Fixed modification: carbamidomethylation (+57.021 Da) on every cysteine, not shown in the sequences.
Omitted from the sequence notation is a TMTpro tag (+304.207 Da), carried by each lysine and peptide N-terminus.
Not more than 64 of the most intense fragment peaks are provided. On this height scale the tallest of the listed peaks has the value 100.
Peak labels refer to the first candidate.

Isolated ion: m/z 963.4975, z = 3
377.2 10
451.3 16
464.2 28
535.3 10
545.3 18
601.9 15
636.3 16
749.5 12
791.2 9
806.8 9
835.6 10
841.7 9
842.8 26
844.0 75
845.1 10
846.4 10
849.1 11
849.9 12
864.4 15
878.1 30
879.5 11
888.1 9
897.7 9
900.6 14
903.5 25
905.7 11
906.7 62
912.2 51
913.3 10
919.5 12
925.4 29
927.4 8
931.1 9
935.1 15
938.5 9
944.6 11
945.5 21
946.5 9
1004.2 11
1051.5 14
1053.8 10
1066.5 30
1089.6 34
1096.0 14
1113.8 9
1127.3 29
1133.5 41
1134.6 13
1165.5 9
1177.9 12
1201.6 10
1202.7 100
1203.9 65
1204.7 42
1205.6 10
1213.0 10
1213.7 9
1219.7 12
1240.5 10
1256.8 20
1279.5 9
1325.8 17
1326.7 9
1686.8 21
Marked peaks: 377.2: y(3) +AMR, 464.2: y(4) +S, 535.3: y(5) +A, 636.3: y(6) +T, 749.5: y(7) +I, 864.4: y(8) +D, 1066.5: y(10) +TT, 1165.5: y(11) +V, 1279.5: y(12) +N, 1686.8: y(15) +PYF, 844.0: y(15) 2+, 900.6: y(16) 2+ +L, 903.5: b(5), 1089.6: b(6) +W, 1202.7: b(7) +L, 912.2: b(12) 2+, 1127.3: b(16) 2+, 1177.9: b(17) 2+ +T, 1213.0: b(18) 2+ +A, 1256.8: b(19) 2+ +S, 846.4: y(8)-H2O, 1219.7: y(21)-H2O 2+, 1004.2: b(14)-H2O 2+, 1203.9: b(7) 13C
First choice: QIEDLWLPYFNVTTDITASAMR
Conf.: 99%
Modifications: only the fixed ones | Error: -1.5 ppm | Protein match: Patatin-like phospholipase domain-containing protein 6 (PNPLA6, Q8IY17) | Precursor neutral mass: 2887.471 Da | Order not fixed by the main ion series: Q1-L5, P8-F10, A20-R22

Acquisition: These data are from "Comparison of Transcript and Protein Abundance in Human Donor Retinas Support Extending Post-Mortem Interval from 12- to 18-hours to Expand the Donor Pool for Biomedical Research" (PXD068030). Sampled organism(s): Homo sapiens. Experimental condition: material: retina (macular punch inferior to fovea); mixed in multiplex: post-mortem interval 12 h and 18 h, 7 donors; fraction: high pH fraction 32% acetonitrile. enzyme=trypsin. Acquisition details: instrument Orbitrap Eclipse, fragmentation CID. The fragment scans are low resolution (about ±0.5 m/z).